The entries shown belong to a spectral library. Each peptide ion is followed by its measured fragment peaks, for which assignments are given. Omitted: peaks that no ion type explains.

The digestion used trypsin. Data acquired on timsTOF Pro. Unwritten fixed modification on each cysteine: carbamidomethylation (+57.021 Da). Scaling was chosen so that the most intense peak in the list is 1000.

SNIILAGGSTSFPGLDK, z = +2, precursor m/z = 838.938
<pre>
(262.138,143) = y2
(315.164,240) = b3
(383.192,124) = internal-PGLD
(400.256,178) = a4
(411.215,128) = b4-NH3
(424.217,151) = y8-NH3++
(428.245,1000) = b4
(511.280,229) = y5-H2O
(524.305,135) = b5-NH3
(529.291,841) = y5
(541.334,488) = b5
(584.373,236) = a6
(594.348,307) = b6-H2O
(612.367,590) = b6
(669.386,171) = b7
(676.360,151) = y6
(726.418,121) = b8
(763.386,129) = y7
(830.417,132) = precursor-NH3++
(951.478,262) = y9
(1008.497,534) = y10
(1065.518,864) = y11
(1130.582,315) = b12-H2O
(1136.543,505) = y12
(1137.539,597) = y12 13C
(1249.665,127) = y13
</pre>
Confidence: secure, 99%

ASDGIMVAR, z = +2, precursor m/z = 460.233
<pre>
(256.094,104) = b3-H2O
(313.107,57) = b4-H2O
(345.222,81) = y3
(373.167,56) = internal-SDGI
(476.257,1000) = y4
(572.317,59) = y5-NH3
(589.348,223) = y5
(629.341,75) = y6-NH3
(646.363,947) = y6
(743.377,53) = y7-H2O
(745.362,40) = b8
(761.387,498) = y7
(830.422,56) = y8-H2O
(831.410,60) = y8-NH3
(848.418,47) = y8
</pre>
Confidence: secure, 99%